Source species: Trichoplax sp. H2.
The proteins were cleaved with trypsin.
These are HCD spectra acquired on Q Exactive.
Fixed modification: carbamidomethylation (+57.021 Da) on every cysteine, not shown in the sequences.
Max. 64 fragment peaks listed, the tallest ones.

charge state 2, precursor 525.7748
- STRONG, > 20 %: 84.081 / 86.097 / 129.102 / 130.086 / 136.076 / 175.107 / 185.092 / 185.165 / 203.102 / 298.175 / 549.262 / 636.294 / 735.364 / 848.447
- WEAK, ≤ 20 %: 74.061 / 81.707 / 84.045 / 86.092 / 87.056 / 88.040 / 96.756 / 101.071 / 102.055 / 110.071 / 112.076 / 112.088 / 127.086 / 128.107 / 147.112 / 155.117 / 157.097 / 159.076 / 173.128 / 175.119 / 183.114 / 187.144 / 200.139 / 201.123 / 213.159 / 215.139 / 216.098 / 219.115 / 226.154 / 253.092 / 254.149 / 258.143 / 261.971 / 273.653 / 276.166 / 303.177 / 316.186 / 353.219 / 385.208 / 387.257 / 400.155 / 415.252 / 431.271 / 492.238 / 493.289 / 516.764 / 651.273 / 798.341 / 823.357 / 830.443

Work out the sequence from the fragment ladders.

With m/z 525.7748 and charge 2+, the precursor has a neutral mass of 1049.535 Da.

y-ion series, C-terminus onward, starting at 19.018 (water plus a proton):
y1 175.119: +156.101 = R
y2 276.166: +101.047 = T
y4 492.238: +216.072 = a gap that fits D + T, or E + S (order open)
y5 549.262: +57.024 = G
y6 636.294: +87.032 = S
y7 735.364: +99.070 = V
y8 848.447: +113.083 = L/I
Remaining mass between the last y ion and MH+: 202.10 = a gap that fits A + M, or T + T (order open)

b-ion series, N-terminus onward, starting at 1.007 (a proton):
b2 203.102: +202.095 = a gap that fits A + M, or T + T (order open)
b3 316.186: +113.084 = L/I
b4 415.252: +99.066 = V

Result: {202.095}LVSG{216.072}TR, incomplete where a mass is shown. I and L are not distinguished.

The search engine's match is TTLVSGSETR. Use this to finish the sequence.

- TT: calculated 202.095, observed 202.095
- SE: calculated 216.075, observed 216.072
Total: 1049.535 Da calculated, 1049.535 Da from the precursor.

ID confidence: 99%
Annotation:
ion	m/z
y1	175.119
y2	276.166
y4	492.238
y5	549.262
y6	636.294
y7	735.364
y8	848.447
b2	203.102
b3	316.186
b4	415.252
y8-H2O	830.443
b2-H2O	185.092
b3-H2O	298.175
a1	74.061
a2	175.107
a4	387.257
p-H2O^2+	516.764
int(LV-CO)	185.165
int(TL-CO)	187.144
int(LV)	213.159
int(TL)	215.139
immonium E-H2O	84.045
immonium L/I	86.097
immonium E	102.055
immonium R-NH3	112.088